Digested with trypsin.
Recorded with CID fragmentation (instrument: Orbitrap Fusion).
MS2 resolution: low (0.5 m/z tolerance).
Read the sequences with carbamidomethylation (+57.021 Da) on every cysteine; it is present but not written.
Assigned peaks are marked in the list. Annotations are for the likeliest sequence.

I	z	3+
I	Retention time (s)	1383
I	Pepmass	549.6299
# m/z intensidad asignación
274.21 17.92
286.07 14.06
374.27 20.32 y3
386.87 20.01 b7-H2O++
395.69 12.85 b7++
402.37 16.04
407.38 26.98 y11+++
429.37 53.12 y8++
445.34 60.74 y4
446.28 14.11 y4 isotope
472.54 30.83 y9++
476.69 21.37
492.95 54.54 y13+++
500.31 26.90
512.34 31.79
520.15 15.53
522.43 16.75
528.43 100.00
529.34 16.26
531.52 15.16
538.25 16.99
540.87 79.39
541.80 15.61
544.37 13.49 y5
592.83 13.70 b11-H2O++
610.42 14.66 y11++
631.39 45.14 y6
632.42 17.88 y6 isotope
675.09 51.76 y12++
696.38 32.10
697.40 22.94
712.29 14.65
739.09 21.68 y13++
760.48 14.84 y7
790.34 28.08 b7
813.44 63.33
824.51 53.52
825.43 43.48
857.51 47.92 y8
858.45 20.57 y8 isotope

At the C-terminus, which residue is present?
Arginine (R).

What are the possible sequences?
GLKEM(+15.99)QSPESVAAKR
Estimated probability: 99%

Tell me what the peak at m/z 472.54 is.
The ion at m/z 472.54 is y9++, corresponding to the last 9 residues (SPESVAAKR), charge 2+.

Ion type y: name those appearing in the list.
y3, y4, y5, y6, y7, y8, y9, y11, y12 and y13.

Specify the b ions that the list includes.
b7.